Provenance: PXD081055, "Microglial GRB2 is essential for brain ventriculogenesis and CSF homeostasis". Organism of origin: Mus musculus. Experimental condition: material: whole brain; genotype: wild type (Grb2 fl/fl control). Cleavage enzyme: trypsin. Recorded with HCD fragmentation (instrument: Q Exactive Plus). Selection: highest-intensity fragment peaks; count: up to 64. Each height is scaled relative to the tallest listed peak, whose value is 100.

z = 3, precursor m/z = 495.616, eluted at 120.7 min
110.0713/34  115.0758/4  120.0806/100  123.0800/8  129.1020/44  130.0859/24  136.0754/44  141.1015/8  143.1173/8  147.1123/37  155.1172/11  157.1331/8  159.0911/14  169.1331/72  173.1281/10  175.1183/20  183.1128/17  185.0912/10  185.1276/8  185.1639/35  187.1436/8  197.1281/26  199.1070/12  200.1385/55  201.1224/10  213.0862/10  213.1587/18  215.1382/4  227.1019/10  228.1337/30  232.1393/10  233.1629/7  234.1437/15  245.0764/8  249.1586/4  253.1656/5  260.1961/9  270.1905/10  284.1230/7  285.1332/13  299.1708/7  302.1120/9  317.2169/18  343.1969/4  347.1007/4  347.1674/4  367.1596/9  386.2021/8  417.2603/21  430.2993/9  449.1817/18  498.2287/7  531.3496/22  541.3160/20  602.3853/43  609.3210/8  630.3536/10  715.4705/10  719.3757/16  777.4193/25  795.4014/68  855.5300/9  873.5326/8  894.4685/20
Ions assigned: y1 +K at 147.1123 | y2 +L at 260.1961 | y3 +G at 317.2169 | y4 +L at 430.2993 | y5 +T at 531.3496 | y6 +A at 602.3853 | y7 +L at 715.4705 | y9 +GT at 873.5326 | b2 +NL at 228.1337 | b3 +A at 299.1708 | b4 +S at 386.2021 | y1-H2O at 129.1020 | y1-NH3 at 130.0859 | y9-H2O at 855.5300 | y11-H2O++ at 541.3160 | a2 at 200.1385 | PEG internal at 284.1230 | GTLA internal at 343.1969
Possible sequences: {"NLASPEGTLATLGLK": "99%"}
PTMs: none
Explained intensity: 31%
Cleavages seen: 11 of 14
Protein: DmX-like protein 2 (Dmxl2, Q8BPN8)
Protein positions: 1853-1867
Measured neutral mass: 1483.826 Da
Stretches of unproven order: N1-L2, P5-E6, G7-T8